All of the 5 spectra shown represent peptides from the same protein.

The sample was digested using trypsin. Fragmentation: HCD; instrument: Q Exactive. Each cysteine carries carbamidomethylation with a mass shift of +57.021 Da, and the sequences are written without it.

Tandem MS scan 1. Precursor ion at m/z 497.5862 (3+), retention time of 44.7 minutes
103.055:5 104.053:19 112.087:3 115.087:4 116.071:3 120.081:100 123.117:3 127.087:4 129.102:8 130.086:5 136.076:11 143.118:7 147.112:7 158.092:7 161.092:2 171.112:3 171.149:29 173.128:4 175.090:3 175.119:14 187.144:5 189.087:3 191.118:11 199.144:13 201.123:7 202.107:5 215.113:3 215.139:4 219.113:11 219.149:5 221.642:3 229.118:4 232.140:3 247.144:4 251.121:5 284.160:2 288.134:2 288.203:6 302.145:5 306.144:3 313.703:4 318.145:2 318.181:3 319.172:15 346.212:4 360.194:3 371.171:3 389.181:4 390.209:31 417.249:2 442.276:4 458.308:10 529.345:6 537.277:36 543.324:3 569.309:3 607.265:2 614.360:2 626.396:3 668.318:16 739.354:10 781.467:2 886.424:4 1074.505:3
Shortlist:
- VVFASTFAMFASGR, confident
Annotation: imm. F = 120.081, y5 = 537.277, y4 = 390.209, a2 = 171.149, imm. M = 104.053, y6 = 668.318, y3 = 319.172, y1 = 175.119, b2 = 199.144, internal FA = 219.113, internal FA-CO = 191.118, y7 = 739.354, y1-NH3 = 158.092, internal VF-CO = 219.149, y3-NH3 = 302.145, internal VF = 247.144, y8 = 886.424, b3 = 346.212, y2 = 232.140, y2-NH3 = 215.113, imm. R-NH3 = 112.087, y10 = 1074.505, internal VFA = 318.181, internal FAS = 306.144, internal ST = 189.087, internal FAS-H2O = 288.134, internal ST-CO = 161.092, b4 = 417.249

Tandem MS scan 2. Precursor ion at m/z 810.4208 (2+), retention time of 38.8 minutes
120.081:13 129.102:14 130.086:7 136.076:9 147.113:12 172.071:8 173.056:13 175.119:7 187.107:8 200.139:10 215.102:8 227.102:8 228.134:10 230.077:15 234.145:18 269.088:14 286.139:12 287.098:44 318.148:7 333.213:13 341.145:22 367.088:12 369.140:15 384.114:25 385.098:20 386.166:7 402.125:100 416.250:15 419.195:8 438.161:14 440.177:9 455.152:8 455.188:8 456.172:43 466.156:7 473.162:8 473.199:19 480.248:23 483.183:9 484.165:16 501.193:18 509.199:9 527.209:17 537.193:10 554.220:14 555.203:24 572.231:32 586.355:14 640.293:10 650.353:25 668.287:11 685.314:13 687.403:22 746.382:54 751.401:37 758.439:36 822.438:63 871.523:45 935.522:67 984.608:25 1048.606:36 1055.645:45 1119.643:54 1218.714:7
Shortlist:
- DGNDVAIIATGLM(ox)VSK, confident
Annotation: b4 = 402.125, y9 = 935.522, y8 = 822.438, y11 = 1119.643, y9-CH4SO = 871.523, y11-CH4SO = 1055.645, b3 = 287.098, y7 = 751.401, y10 = 1048.606, y8-CH4SO = 758.439, b6 = 572.231, y6 = 650.353, y10-CH4SO = 984.608, b4-H2O = 384.114, b6-NH3 = 555.203, y4 = 480.248, y7-CH4SO = 687.403, b4-NH3 = 385.098, a5 = 473.199, y2 = 234.145, b5 = 501.193, b5-NH3 = 484.165, y4-CH4SO = 416.250, internal ND = 230.077, y1-H2O = 129.102, y6-CH4SO = 586.355, b3-H2O = 269.088, b6-H2O = 554.220, b2 = 173.056, y3 = 333.213, b7 = 685.314, y1 = 147.113, internal DVA = 286.139, b7-NH3 = 668.287, b5-H2O = 483.183, internal TGLM(ox) = 419.195, internal DV = 215.102, internal VS = 187.107, internal GN = 172.071, y1-NH3 = 130.086, internal GNDV = 386.166, internal GLM(ox) = 318.148, y12 = 1218.714

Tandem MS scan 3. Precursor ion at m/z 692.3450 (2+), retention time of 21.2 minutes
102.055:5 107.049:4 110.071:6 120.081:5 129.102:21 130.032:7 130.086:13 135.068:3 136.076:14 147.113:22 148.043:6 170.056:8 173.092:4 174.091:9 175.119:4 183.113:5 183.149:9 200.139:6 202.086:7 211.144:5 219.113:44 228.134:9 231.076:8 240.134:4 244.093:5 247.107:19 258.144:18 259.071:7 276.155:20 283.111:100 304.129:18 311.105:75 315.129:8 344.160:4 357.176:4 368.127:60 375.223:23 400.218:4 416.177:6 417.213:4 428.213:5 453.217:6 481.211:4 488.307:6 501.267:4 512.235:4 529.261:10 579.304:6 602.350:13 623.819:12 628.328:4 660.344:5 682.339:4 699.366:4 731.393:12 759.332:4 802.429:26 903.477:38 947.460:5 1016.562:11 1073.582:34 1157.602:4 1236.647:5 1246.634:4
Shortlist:
- M(ox)YGLTAENIVEK, confident
Annotation: a2 = 283.111, b2 = 311.105, b3 = 368.127, y8 = 903.477, y10 = 1073.582, y7 = 802.429, y3 = 375.223, y1 = 147.113, y1-H2O = 129.102, y2 = 276.155, b2-CH4SO = 247.107, b3-CH4SO = 304.129, y2-H2O = 258.144, imm. Y = 136.076, y5 = 602.350, y1-NH3 = 130.086, y6 = 731.393, y9 = 1016.562, internal NI = 228.134, internal AEN = 315.129, internal TAEN = 416.177, y4 = 488.307, a4 = 453.217, internal NI-CO = 200.139, internal AENI = 428.213, precursor-CH4SO++ = 660.344, y11 = 1236.647, internal EN = 244.093, imm. E = 102.055, internal ENI = 357.176, b4-CH4SO = 417.213, internal TA = 173.092, b4 = 481.211

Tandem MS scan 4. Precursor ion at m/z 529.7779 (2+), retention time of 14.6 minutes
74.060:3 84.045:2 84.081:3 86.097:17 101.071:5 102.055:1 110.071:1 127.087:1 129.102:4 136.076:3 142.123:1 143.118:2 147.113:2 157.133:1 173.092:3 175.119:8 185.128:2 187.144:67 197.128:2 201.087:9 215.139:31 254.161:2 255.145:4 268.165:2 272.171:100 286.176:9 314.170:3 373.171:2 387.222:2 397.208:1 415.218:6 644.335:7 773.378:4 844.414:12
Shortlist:
- TLAEIGSDPR, confident
Annotation: y2 = 272.171, a2 = 187.144, b2 = 215.139, imm. L/I = 86.097, y8 = 844.414, b3 = 286.176, internal AE = 201.087, y1 = 175.119, y6 = 644.335, b4 = 415.218, y2-NH3 = 255.145, y7 = 773.378, internal AE-CO = 173.092, internal LAE = 314.170, a1 = 74.060, b2-H2O = 197.128, internal LA = 185.128, imm. E-H2O = 84.045, a4 = 387.222, internal IGSD = 373.171, y2-H2O = 254.161, b3-H2O = 268.165, imm. E = 102.055, b4-H2O = 397.208, internal LA-CO = 157.133

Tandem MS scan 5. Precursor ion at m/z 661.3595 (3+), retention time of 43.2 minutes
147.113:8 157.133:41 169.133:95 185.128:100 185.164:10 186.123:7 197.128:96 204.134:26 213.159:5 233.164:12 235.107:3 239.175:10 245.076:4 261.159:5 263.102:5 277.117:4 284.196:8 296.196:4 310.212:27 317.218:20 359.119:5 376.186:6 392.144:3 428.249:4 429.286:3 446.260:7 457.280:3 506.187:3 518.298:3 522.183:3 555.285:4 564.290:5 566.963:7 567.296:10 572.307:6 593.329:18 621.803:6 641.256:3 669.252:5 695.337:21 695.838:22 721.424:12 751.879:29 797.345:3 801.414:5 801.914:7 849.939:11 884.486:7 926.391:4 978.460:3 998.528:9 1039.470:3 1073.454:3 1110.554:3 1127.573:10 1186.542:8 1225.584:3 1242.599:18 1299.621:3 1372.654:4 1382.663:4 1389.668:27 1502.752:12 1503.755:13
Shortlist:
- LAVPVIFDENYKFELGK, confident
Annotation: b2 = 185.128, internal VP = 197.128, internal VP-CO = 169.133, a2 = 157.133, y12++ = 751.879, internal PVI = 310.212, y11 = 1389.668, y2 = 204.134, y11++ isotope = 695.838, y11++ = 695.337, y3 = 317.218, y5 = 593.329, y10 = 1242.599, y12 isotope = 1503.755, y6 = 721.424, internal IF-CO = 233.164, y12 = 1502.752, y14++ = 849.939, y14+++ isotope = 567.296, y9 = 1127.573, internal VI-CO = 185.164, y8 = 998.528, y1 = 147.113, b3 = 284.196, y7 = 884.486, y14+++ = 566.963, y13++ isotope = 801.914, y4 = 446.260, y2-H2O = 186.123, internal PVIFD = 572.307, y10++ = 621.803, internal IFD = 376.186, internal VI = 213.159, y13++ = 801.414, internal IF = 261.159, internal DEN = 359.119, y9++ = 564.290, internal FD = 263.102, internal FE = 277.117, y4-H2O = 428.249, internal DE = 245.076, y9-H2O++ = 555.285, internal VPV = 296.196, internal PVIF = 457.280, internal KFEL = 518.298, y9-NH3 = 1110.554, internal FDE = 392.144, internal DENY = 522.183, internal FD-CO = 235.107, internal FDEN = 506.187

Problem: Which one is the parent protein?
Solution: Transketolase central region (Cthe_2705, A3DIX5, Acetivibrio thermocellus).

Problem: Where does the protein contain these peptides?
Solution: TLAEIGSDPR (14-23), VVFASTFAMFASGR (71-84), LAVPVIFDENYKFELGK (165-181), DGNDVAIIATGLMVSK (187-202), MYGLTAENIVEK (292-303).

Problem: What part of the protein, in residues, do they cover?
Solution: They cover 69 of 311 residues (22%).